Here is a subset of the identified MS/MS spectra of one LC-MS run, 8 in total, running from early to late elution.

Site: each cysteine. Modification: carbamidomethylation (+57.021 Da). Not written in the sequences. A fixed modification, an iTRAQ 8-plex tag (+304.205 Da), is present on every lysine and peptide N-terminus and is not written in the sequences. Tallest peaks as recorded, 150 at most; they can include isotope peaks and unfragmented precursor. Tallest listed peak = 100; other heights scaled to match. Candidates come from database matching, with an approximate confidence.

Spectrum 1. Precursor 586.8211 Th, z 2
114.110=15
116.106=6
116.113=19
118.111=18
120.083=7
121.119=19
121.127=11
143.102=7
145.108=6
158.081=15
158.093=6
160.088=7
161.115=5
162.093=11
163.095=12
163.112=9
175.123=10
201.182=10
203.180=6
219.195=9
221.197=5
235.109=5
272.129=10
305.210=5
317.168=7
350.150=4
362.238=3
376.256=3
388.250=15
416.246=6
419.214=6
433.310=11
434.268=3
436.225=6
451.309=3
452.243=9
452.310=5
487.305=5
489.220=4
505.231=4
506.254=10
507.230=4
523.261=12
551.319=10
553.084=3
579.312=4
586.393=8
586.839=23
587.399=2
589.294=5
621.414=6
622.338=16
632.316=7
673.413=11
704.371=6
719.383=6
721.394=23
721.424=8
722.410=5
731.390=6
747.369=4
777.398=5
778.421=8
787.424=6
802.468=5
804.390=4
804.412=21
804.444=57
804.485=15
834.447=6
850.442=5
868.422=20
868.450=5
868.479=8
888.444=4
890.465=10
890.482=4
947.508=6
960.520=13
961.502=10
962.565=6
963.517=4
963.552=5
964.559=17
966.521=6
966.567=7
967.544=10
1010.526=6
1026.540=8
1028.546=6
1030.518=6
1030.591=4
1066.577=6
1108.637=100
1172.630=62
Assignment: M(+15.99)VVSFNR 90%
Formula: C44[13C]7H85N14[15N]O14S
Share of listed intensity explained: 26%
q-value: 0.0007
Marked peaks: 436.225 (y3), 523.261 (y4), 622.338 (y5), 721.394 (y6), 452.243 (b1), 551.319 (b2), 158.093 (y1-NH3), 272.129 (y2-NH3), 704.371 (y6-NH3), 673.413 (b4-CH4SO), 1172.630 (parent), 305.210 (tag ion), 114.110 (reporter ion), 116.106 (reporter ion), 116.113 (reporter ion), 118.111 (reporter ion), 121.119 (reporter ion)

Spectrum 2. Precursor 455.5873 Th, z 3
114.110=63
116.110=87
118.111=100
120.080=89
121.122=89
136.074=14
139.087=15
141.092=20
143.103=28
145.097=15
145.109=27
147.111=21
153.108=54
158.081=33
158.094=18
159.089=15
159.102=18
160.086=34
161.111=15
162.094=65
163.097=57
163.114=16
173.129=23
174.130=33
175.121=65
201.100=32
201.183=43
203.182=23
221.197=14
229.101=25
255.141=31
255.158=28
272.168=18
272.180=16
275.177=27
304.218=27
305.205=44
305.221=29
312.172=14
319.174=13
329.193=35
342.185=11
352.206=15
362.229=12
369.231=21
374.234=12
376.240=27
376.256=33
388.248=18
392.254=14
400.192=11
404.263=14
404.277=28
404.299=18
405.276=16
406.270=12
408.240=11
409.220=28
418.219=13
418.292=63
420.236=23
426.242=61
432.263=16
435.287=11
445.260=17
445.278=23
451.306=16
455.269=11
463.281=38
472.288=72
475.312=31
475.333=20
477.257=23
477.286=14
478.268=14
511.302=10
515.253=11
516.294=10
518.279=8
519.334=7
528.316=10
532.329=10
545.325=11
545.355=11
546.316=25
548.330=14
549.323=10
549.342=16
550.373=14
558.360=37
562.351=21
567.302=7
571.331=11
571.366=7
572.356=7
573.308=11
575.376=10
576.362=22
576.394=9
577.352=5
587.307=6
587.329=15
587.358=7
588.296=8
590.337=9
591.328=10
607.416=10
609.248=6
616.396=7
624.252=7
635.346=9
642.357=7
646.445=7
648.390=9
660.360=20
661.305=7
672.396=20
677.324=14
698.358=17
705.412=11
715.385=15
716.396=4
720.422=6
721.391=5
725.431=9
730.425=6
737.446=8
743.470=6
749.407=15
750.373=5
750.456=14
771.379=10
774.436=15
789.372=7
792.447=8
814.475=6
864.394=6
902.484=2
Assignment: ASLESFPPGR 99%
Formula: C54[13C]7H97N16[15N]O18
Share of listed intensity explained: 27%
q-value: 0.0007
Protein's organism: Felis catus
Marked peaks: 175.121 (y1), 329.193 (y3), 426.242 (y4), 573.308 (y5), 902.484 (y8), 376.256 (b1), 463.281 (b2), 576.362 (b3), 705.412 (b4), 792.447 (b5), 158.094 (y1-NH3), 312.172 (y3-NH3), 409.220 (y4-NH3), 771.379 (y7-H2O), 445.278 (b2-H2O), 558.360 (b3-H2O), 774.436 (b5-H2O), 435.287 (a2), 114.110 (reporter ion), 116.110 (reporter ion), 118.111 (reporter ion), 121.122 (reporter ion)

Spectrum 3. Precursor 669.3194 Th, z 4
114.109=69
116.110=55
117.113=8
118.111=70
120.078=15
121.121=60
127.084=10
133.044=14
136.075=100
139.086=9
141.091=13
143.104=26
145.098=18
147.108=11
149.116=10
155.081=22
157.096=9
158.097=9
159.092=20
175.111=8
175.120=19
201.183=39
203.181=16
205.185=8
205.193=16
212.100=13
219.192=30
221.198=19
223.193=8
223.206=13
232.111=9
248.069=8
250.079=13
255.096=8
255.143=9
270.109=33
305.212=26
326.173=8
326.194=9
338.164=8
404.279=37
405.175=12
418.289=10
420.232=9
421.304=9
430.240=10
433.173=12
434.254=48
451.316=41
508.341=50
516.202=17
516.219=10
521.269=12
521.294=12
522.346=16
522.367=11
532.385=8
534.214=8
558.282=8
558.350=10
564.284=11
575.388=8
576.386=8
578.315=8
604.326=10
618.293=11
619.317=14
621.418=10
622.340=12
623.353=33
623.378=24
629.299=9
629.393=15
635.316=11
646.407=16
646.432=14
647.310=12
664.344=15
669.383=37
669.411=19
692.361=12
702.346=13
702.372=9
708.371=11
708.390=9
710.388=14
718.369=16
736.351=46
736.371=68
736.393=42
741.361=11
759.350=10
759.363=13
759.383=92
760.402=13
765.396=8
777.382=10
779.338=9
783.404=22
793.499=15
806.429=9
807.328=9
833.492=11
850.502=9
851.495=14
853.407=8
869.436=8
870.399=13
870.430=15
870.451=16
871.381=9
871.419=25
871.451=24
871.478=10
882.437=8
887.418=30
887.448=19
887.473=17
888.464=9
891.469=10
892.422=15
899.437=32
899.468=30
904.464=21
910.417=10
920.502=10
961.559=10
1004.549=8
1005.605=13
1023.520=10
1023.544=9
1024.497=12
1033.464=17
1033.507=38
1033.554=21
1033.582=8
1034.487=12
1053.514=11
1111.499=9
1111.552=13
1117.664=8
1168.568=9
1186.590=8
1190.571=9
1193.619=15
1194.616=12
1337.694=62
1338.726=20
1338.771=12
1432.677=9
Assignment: ESTNYPGDYTLCVSCDGK 99%
Formula: C99[13C]14H176N28[15N]2O40S2
Share of listed intensity explained: 32%
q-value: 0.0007
Protein's organism: Felis catus
Marked peaks: 451.316 (y1), 508.341 (y2), 623.378 (y3), 783.404 (y4), 870.430 (y5), 434.254 (b1), 521.294 (b2), 622.340 (b3), 736.371 (b4), 899.437 (b5), 1053.514 (b7), 1432.677 (b10), 765.396 (y4-H2O), 853.407 (y5-NH3), 1111.499 (y7-H2O), 604.326 (b3-H2O), 718.369 (b4-H2O), 871.451 (a5), 270.109 (internal PGD), 433.173 (internal YPGD), 133.044 (imm C(cam)), 136.075 (imm Y), 305.212 (tag ion), 114.109 (reporter ion), 116.110 (reporter ion), 117.113 (reporter ion), 118.111 (reporter ion), 121.121 (reporter ion)

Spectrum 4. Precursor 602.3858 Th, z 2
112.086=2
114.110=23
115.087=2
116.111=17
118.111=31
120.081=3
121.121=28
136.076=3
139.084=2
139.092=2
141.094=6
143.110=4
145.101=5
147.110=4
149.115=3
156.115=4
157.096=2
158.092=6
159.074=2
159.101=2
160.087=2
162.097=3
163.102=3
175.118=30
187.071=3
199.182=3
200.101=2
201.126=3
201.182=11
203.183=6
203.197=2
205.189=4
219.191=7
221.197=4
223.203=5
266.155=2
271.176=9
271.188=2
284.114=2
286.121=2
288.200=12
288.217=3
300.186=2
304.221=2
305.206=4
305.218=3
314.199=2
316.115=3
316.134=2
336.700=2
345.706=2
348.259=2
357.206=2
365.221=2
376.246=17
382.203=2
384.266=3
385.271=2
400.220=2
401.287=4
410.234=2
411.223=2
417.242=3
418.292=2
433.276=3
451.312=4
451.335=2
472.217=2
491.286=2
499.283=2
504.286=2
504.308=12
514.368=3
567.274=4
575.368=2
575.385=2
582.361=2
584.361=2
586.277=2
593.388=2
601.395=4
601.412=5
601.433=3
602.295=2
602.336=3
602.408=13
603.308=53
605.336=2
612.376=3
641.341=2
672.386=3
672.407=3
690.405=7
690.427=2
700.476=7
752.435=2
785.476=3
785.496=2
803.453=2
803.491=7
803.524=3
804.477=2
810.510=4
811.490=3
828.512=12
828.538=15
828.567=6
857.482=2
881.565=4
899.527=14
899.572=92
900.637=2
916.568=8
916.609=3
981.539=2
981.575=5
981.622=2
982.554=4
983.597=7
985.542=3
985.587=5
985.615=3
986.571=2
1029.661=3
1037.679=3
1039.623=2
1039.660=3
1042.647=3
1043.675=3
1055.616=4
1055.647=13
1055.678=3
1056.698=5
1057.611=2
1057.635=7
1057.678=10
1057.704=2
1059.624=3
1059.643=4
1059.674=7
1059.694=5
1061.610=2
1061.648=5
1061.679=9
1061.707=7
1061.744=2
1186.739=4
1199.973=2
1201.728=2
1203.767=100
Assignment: AQVSLLIR 99%
Formula: C47[13C]7H98N15[15N]O14
Share of listed intensity explained: 39%
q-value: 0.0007
Protein's organism: Felis catus
Marked peaks: 175.118 (y1), 288.200 (y2), 401.287 (y3), 514.368 (y4), 700.476 (y6), 828.538 (y7), 376.246 (b1), 504.308 (b2), 690.405 (b4), 803.491 (b5), 916.568 (b6), 1029.661 (b7), 158.092 (y1-NH3), 271.176 (y2-NH3), 384.266 (y3-NH3), 810.510 (y7-H2O), 811.490 (y7-NH3), 672.407 (b4-H2O), 785.476 (b5-H2O), 348.259 (a1), 575.385 (a3), 593.388 (parent-H2O^2), 1203.767 (parent), 112.086 (imm R-NH3), 114.110 (reporter ion), 116.111 (reporter ion), 118.111 (reporter ion), 121.121 (reporter ion)

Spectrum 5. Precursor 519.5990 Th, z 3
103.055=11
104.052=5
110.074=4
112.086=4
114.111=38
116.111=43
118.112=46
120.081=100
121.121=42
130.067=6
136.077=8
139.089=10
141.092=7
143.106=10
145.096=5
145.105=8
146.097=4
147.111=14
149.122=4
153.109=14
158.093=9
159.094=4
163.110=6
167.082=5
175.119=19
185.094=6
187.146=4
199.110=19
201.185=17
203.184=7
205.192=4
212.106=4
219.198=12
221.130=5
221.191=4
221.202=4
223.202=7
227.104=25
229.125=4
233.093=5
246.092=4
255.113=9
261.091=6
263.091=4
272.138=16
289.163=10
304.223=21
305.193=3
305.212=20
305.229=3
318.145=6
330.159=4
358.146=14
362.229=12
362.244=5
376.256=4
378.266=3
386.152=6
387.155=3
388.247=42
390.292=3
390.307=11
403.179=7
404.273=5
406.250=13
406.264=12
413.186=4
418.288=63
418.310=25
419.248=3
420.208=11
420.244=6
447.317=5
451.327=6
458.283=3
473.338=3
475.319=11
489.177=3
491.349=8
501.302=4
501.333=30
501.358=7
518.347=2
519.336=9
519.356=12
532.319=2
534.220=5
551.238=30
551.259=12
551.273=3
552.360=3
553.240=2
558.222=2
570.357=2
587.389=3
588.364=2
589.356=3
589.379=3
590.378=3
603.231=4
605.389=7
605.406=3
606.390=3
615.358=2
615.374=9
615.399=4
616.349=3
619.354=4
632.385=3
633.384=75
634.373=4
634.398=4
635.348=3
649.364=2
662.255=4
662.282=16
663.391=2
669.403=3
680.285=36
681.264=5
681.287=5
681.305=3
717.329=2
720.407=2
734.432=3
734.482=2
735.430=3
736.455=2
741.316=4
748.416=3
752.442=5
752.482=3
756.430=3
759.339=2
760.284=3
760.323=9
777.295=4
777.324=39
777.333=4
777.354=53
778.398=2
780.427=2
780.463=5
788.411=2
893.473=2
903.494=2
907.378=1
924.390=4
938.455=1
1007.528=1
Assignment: LTNFPEMMNR 99%
Formula: C60[13C]7H109N18[15N]O19S2
Share of listed intensity explained: 41%
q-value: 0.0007
Protein's organism: Felis catus
Marked peaks: 175.119 (y1), 289.163 (y2), 420.208 (y3), 551.238 (y4), 680.285 (y5), 777.333 (y6), 924.390 (y7), 418.288 (b1), 633.384 (b3), 780.463 (b4), 158.093 (y1-NH3), 272.138 (y2-NH3), 403.179 (y3-NH3), 534.220 (y4-NH3), 662.282 (y5-H2O), 759.339 (y6-H2O), 760.323 (y6-NH3), 907.378 (y7-NH3), 501.333 (b2-H2O), 615.374 (b3-H2O), 616.349 (b3-NH3), 390.307 (a1), 491.349 (a2), 605.389 (a3), 104.052 (imm M), 112.086 (imm R-NH3), 305.212 (tag ion), 114.111 (reporter ion), 116.111 (reporter ion), 118.112 (reporter ion), 121.121 (reporter ion), 606.390 (a3+i), 681.287 (y5+i)

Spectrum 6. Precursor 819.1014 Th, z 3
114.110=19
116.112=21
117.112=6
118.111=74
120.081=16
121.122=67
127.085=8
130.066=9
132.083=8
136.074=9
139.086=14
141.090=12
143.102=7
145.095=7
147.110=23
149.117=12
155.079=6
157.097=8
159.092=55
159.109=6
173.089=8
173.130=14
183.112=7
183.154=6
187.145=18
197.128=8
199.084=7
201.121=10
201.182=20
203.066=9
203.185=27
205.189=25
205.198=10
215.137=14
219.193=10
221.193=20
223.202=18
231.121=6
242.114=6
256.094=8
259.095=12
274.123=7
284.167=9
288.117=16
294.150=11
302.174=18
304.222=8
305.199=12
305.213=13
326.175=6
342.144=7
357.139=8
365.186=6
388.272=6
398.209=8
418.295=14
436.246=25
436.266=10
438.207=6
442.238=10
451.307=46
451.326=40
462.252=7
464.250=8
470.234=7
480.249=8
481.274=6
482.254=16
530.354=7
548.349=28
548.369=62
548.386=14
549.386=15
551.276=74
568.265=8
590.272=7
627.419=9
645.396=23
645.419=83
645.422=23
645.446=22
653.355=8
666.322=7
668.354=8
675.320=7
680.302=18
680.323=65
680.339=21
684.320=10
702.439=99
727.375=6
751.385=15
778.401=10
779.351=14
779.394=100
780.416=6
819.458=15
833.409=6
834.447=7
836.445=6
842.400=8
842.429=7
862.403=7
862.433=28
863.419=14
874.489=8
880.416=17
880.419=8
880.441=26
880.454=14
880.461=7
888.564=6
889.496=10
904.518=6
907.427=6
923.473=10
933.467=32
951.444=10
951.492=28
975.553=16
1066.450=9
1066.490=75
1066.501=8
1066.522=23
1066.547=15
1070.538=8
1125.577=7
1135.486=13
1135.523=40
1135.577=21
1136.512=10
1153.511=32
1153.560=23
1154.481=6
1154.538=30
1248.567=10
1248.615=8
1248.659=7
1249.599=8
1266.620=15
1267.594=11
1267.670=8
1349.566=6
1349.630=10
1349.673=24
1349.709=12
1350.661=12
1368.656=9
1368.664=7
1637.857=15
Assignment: MDEVTADSITLSWGPPK 99%
Formula: C95[13C]14H175N25[15N]2O34S
Share of listed intensity explained: 40%
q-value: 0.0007
Protein's organism: Felis catus
Marked peaks: 451.326 (y1), 548.369 (y2), 645.422 (y3), 702.439 (y4), 975.553 (y6), 436.246 (b1), 551.276 (b2), 680.323 (b3), 779.394 (b4), 880.441 (b5), 951.492 (b6), 1066.501 (b7), 1153.511 (b8), 1266.620 (b9), 862.433 (b5-H2O), 933.467 (b6-H2O), 1135.523 (b8-H2O), 1248.615 (b9-H2O), 1349.673 (b10-H2O), 923.473 (a6), 288.117 (internal TAD), 159.092 (imm W), 305.213 (tag ion), 114.110 (reporter ion), 116.112 (reporter ion), 117.112 (reporter ion), 118.111 (reporter ion), 121.122 (reporter ion)

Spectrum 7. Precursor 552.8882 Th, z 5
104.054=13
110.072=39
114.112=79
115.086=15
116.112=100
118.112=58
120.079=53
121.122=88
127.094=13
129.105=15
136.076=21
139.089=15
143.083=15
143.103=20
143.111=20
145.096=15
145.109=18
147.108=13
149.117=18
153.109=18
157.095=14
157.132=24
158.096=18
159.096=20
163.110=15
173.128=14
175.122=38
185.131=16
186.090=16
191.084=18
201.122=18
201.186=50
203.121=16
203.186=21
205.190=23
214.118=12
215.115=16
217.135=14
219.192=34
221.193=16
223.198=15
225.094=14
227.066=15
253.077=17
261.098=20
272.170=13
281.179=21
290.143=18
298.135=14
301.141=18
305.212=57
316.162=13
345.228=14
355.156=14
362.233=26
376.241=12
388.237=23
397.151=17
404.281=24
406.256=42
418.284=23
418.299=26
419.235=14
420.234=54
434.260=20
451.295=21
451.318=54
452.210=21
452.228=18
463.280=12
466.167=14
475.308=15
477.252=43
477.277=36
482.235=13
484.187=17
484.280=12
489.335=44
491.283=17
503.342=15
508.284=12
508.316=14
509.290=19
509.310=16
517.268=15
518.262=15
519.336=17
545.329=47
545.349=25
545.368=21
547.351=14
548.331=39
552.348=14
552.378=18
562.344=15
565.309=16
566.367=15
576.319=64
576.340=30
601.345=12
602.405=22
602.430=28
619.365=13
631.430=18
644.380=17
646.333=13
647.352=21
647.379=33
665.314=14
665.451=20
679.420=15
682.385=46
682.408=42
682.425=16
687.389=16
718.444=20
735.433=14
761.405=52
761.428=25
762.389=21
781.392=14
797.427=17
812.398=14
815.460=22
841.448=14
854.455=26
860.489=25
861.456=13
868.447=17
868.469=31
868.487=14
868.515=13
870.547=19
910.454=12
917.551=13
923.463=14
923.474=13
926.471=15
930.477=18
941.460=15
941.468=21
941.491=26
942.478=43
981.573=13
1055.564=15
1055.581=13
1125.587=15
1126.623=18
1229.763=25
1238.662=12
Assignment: DGVANVSMEDSLIALSGDHSIIGR 99%
Formula: C109[13C]7H194N33[15N]O41S
Share of listed intensity explained: 29%
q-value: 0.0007
Marked peaks: 175.122 (y1), 345.228 (y3), 545.349 (y5), 682.408 (y6), 797.427 (y7), 854.455 (y8), 941.491 (y9), 420.234 (b1), 477.252 (b2), 576.319 (b3), 647.379 (b4), 761.405 (b5), 860.489 (b6), 158.096 (y1-NH3), 215.115 (y2-NH3), 923.474 (y9-H2O), 942.478 (y18-NH3^2), 930.477 (b7-NH3), 548.331 (a3), 397.151 (internal SGDH), 104.054 (imm M), 110.072 (imm H), 114.112 (reporter ion), 116.112 (reporter ion), 118.112 (reporter ion), 121.122 (reporter ion)

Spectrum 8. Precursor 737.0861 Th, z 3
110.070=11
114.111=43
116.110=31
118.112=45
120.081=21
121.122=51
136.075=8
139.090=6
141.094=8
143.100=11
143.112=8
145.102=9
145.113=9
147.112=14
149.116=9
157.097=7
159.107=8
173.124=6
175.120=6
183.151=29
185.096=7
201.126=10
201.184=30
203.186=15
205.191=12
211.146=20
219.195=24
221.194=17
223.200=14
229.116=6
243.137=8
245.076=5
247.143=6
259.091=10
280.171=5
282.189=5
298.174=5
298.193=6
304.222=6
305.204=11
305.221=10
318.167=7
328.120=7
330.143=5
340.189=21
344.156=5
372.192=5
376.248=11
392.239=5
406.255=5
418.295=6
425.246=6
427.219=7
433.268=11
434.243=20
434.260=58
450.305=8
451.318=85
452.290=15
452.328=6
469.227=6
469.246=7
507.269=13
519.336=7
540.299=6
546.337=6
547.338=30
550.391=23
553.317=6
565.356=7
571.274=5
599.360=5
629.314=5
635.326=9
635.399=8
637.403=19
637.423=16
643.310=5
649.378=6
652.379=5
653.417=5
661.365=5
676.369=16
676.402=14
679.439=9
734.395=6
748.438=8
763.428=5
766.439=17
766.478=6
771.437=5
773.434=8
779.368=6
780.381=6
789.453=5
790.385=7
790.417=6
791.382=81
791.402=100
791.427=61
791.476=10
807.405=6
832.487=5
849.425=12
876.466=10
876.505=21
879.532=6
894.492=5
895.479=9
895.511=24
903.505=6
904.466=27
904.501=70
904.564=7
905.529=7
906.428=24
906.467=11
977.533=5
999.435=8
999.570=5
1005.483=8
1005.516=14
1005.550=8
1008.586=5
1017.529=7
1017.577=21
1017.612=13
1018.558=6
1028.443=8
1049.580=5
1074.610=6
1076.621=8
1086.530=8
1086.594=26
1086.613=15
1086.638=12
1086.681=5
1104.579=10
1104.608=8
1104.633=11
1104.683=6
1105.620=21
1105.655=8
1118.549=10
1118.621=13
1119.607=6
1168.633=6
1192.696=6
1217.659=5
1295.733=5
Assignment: ELEDLLSPLEESVK 99%
Formula: C84[13C]14H165N21[15N]2O33
Share of listed intensity explained: 38%
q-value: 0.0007
Protein's organism: Felis catus
Marked peaks: 451.318 (y1), 550.391 (y2), 637.423 (y3), 766.478 (y4), 895.511 (y5), 1008.586 (y6), 1105.655 (y7), 553.317 (y7^2), 1192.696 (y8), 434.260 (b1), 547.338 (b2), 676.369 (b3), 791.402 (b4), 904.501 (b5), 1017.577 (b6), 1104.608 (b7), 748.438 (y4-H2O), 999.570 (b6-H2O), 1086.594 (b7-H2O), 406.255 (a1), 519.336 (a2), 876.505 (a5), 1076.621 (a7), 340.189 (internal PLE), 427.219 (internal SPLE), 114.111 (reporter ion), 116.110 (reporter ion), 118.112 (reporter ion), 121.122 (reporter ion)

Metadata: The origin of the sample is Felis catus. Tissue lysed in urea/thiourea, trypsin digestion, 8-plex iTRAQ labelling, SCX into 20 fractions, nanoLC on C18, TripleTOF 5600 data-dependent acquisition. Recorded for this sample: time: 7 days post-infection. Proteolysis: trypsin. MS used: TripleTOF 5600.